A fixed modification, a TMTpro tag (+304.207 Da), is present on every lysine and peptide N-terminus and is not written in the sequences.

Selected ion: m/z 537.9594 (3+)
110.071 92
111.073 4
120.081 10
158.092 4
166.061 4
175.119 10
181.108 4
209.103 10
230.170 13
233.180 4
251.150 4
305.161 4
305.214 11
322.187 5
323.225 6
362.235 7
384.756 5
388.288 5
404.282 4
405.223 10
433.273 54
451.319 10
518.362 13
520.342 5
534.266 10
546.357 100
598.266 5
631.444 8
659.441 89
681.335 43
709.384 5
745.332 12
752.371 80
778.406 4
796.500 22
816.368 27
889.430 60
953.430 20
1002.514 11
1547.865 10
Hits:
1. GAILHAFEM(ox)FR	99%
PTMs: oxidation on M9
Molecular formula: C68[13C]7H115N17[15N]2O18S
Cleavages seen: 9 of 10
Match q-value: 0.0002
Organism: Mus musculus
Observed mass: 1610.856 Da
Residues whose order the peaks leave open: E8-M9
Ions assigned: 110.07: imm H, 120.08: imm F, 158.09: y1-NH3, 175.12: y1, 181.11: int HA-CO, 209.10: int HA, 251.15: int LH, 305.16: y2-NH3, 305.21: cleaved tag, 322.19: y2, 362.24: b1, 405.22: y3-CH4SO, 433.27: b2, 518.36: a3, 534.27: y4-CH4SO, 546.36: b3, 598.27: y4, 631.44: a4, 659.44: b4, 681.34: y5-CH4SO, 745.33: y5, 752.37: y6-CH4SO, 796.50: b5, 816.37: y6, 889.43: y7-CH4SO, 953.43: y7, 1002.51: y8-CH4SO

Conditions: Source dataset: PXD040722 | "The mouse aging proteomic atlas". The sample is from Mus musculus. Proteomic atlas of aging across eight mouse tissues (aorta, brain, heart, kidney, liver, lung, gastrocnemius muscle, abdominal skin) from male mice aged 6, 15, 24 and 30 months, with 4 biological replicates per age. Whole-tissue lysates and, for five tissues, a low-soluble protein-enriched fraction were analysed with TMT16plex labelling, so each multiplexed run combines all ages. Experimental condition: strain: C57BL/6J; genotype: wild type; mixed in run: ages 6, 15, 24 and 30 months. Protease: trypsin. MS/MS acquired on Orbitrap Fusion Lumos.